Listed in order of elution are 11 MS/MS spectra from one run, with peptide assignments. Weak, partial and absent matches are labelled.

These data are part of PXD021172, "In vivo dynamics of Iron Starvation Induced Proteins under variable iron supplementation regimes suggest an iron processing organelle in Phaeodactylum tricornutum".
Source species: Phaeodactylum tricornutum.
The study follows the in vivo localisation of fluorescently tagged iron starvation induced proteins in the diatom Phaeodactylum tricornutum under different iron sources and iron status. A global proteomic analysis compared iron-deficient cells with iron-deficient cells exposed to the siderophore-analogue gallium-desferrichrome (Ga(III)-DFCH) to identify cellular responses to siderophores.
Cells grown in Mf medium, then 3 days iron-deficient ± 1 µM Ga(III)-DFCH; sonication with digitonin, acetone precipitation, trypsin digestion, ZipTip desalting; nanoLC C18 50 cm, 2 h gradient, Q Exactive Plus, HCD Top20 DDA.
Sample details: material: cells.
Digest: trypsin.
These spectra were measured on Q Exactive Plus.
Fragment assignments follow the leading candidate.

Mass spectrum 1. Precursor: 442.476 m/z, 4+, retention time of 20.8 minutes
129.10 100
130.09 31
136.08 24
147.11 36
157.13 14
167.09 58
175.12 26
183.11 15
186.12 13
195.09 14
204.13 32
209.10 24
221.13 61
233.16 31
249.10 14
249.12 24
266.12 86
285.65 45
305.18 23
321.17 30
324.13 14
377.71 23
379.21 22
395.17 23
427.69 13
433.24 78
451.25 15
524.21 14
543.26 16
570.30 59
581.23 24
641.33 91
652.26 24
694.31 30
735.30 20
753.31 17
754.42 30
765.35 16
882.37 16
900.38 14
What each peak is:
129.10,y1-18
130.09,y1-17
147.11,y1
167.09,internal-HG-28
186.12,y2-18
195.09,internal-HG
204.13,y2
209.10,internal-AH
221.13,internal-TF-28
249.12,internal-TF
266.12,internal-AHG
285.65,y6^2+
305.18,y3
321.17,y7^2+
377.71,y8^2+
379.21,b3
433.24,y5
451.25,y9^2+
570.30,y6
641.33,y7
694.31,b6
754.42,y8
765.35,b7
Match: (cam)-IAHEEGATFIAHGATGK
How sure: moderate
Also possible: IAH(cam)EEGATFIAHGATGK, very low
These differ only in where the modification sits.

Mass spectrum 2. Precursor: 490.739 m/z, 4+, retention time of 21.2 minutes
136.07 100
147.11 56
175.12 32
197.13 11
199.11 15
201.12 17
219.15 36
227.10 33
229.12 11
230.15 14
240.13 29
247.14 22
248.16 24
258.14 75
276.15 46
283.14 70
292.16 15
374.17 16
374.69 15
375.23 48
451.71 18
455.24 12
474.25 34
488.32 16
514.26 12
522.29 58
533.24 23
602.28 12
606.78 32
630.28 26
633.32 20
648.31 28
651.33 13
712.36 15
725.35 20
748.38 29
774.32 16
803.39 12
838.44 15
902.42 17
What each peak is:
136.07,imm(Y)
147.11,y1
199.11,internal-PE-28
201.12,internal-VE-28
219.15,internal-FV-28
227.10,internal-PE
229.12,internal-VE
230.15,internal-TK
247.14,internal-FV
258.14,y2-18
276.15,y2
292.16,internal-YK
374.17,internal-PEF
374.69,y6^2+
522.29,y4
602.28,internal-PEFVE
606.78,b9^2+
633.32,y5-18
651.33,y5
748.38,y6
Match: (cam)-FYKEETKNDPEFVEK
How sure: very low
Also possible: none close

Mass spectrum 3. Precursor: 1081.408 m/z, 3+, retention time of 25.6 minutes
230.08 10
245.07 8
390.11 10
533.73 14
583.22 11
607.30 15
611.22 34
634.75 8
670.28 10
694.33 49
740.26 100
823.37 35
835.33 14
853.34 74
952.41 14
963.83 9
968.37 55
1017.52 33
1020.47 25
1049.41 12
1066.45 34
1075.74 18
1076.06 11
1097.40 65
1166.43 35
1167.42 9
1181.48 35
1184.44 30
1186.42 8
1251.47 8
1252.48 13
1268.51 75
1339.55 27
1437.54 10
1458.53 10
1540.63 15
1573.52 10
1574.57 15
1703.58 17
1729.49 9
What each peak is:
230.08,internal-ND
245.07,internal-DE
390.11,internal-C(cam)ND
533.73,y9^2+
583.22,a5
607.30,y5
611.22,b5
634.75,y11^2+
670.28,y12^2+
694.33,y6
740.26,b6
823.37,y7
835.33,y15^2+
853.34,b7
952.41,y8
968.37,b8
1049.41,y9-17
1066.45,y9
1075.74,p-17^3+
1097.40,b9
1166.43,b10-18
1167.42,b10-17
1181.48,y10
1184.44,b10
1186.42,y21-18^2+
1251.47,y11-17
1252.48,y11-17 13C
1268.51,y11
1339.55,y12
1458.53,b12
1540.63,y14
1573.52,b13
Match: FN(-nh3)NDHEIDESC(cam)NDESNASDNEESSC(cam)GKR
How sure: very low
Also possible: FNN(-nh3)DHEIDESC(cam)NDESNASDNEESSC(cam)GKR, very low
These differ only in where the modification sits.

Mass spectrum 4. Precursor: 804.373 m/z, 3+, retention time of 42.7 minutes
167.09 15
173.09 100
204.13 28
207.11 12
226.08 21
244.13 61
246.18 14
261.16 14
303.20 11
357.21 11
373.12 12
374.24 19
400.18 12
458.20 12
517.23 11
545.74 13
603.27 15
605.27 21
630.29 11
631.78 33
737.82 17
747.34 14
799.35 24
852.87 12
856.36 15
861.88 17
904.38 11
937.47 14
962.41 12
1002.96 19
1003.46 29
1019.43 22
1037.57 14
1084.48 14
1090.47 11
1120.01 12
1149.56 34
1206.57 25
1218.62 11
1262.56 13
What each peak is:
173.09,b2
244.13,b3
246.18,y2
357.21,y3-17
374.24,y3
458.20,internal-GRED
631.78,b11^2+
737.82,b13^2+
852.87,b15-18^2+
861.88,b15^2+
937.47,y7
1002.96,y16^2+
1003.46,y16^2+ 13C
1019.43,b17^2+
1084.48,y17^2+
1120.01,y18^2+
1149.56,y9
1262.56,b11
Match: TAAYGH(cam)FGREDPDFTWEQVK
How sure: very low
Also possible: TAAYGHFGRED(cam)PDFTWEQVK, very low; TAAYGHFGRE(cam)DPDFTWEQVK, very low
These differ only in where the modification sits.

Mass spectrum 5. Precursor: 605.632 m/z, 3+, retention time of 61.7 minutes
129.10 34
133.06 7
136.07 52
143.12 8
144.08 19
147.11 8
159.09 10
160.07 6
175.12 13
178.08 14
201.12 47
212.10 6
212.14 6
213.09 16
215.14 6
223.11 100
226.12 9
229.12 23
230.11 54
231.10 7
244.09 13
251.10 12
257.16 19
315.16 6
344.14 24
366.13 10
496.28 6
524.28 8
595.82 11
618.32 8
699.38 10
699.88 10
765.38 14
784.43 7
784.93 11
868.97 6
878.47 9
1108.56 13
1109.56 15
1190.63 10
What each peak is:
129.10,y1-18
136.07,imm(Y)
147.11,y1
223.11,a2
251.10,b2
344.14,internal-DLD
366.13,b3
618.32,y5
765.38,y6
878.47,y7
1108.56,y9
1109.56,y9 13C
Match: SYDLDITEIFD(cam)GNKK
How sure: low
Also possible: SYDLDITEIFDGNK(cam)K, very low
These differ only in where the modification sits.

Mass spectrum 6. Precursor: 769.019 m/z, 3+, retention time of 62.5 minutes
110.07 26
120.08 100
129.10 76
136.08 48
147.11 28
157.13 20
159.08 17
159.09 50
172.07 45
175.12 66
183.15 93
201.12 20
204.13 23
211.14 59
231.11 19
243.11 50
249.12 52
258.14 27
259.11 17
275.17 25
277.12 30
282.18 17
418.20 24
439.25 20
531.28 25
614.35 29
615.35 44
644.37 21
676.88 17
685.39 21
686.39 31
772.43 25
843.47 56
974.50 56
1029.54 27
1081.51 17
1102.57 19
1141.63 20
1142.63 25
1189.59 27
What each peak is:
120.08,imm(F)
129.10,y1-18
147.11,y1
159.09,imm(W)
172.07,b2
243.11,b3
1081.51,y8
Match: NGAIDFGWDTFDE(cam)ETQFKK
How sure: very low
Also possible: NGAIDFGWDTFDEE(cam)TQFKK, very low; NGAIDFGWDTFD(cam)EETQFKK, very low
These differ only in where the modification sits.

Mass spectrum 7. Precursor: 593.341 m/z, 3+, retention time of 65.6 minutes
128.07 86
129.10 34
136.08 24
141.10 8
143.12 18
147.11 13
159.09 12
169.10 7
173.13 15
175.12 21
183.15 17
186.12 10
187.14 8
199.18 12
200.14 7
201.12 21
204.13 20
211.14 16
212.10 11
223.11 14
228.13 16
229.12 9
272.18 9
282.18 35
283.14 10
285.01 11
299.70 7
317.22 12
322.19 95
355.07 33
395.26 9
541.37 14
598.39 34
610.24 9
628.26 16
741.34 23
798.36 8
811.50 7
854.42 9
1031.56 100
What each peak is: no assignments
Match: no reliable match

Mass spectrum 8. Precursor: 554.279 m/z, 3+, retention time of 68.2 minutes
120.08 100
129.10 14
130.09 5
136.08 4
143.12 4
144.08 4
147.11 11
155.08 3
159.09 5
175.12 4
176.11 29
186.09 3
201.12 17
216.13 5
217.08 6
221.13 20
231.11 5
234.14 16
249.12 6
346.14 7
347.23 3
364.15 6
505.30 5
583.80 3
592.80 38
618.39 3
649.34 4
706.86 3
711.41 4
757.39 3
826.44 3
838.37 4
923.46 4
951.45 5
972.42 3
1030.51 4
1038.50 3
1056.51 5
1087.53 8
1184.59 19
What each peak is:
120.08,imm(F)
129.10,y1-18
130.09,y1-17
147.11,y1
155.08,internal-PG
201.12,y4-17^2+
216.13,y2-18
217.08,internal-TD
221.13,a2
231.11,b2-18
234.14,y2
249.12,b2
346.14,b3-18
347.23,y3
364.15,b3
505.30,y5
583.80,y12-18^2+
592.80,y12^2+
618.39,y6
649.34,y13^2+
706.86,y14^2+
757.39,y15^2+
826.44,y8
972.42,b9
1030.51,y10
1087.53,y11
1184.59,y12
Match: FTDIPGGFDALSAISK with a sodium ion in place of a proton (+21.982 Da) (unlocalised)
How sure: high
Also possible: none close

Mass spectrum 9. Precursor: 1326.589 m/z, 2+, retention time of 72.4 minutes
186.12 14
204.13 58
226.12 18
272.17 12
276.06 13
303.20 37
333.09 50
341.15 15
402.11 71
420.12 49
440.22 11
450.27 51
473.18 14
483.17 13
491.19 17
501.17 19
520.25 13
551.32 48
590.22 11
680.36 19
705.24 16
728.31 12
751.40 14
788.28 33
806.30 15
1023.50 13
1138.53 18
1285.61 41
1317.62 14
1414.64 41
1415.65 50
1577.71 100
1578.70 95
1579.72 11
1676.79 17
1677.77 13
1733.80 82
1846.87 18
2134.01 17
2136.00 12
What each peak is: no assignments
Match: none found

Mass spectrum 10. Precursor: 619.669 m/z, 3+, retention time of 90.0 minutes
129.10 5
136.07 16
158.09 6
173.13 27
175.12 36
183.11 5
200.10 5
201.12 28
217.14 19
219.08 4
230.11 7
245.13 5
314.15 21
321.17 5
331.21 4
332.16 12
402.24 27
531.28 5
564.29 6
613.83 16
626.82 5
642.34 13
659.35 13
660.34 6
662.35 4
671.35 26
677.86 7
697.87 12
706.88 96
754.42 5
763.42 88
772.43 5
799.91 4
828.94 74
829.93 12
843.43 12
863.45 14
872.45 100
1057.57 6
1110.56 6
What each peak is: no assignments
Match: no peptide assigned

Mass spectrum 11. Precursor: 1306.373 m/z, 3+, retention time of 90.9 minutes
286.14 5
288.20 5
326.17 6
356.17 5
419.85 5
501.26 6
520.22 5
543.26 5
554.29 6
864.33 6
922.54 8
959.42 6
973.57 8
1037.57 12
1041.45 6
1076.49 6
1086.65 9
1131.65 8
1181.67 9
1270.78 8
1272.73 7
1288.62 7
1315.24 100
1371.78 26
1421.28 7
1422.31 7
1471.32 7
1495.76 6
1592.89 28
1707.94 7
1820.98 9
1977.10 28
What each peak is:
288.20,y2
543.26,b5-18
554.29,internal-PGLTGQ
959.42,b9-18
973.57,y9
1076.49,b10
1086.65,y10
1181.67,y23^2+
1270.78,y12
1288.62,b12
1315.24,y26^2+
1371.78,y27^2+
1592.89,y15
1707.94,y16
1977.10,y19
Match: VIC(cam)STTADEVVLPGLTGQVGVLDGH(cam)AALITALETGLLR
How sure: very low
Also possible: VIC(cam)STTADEVVLPGLTGQVGVLD(cam)GHAALITALETGLLR, very low
These differ only in where the modification sits.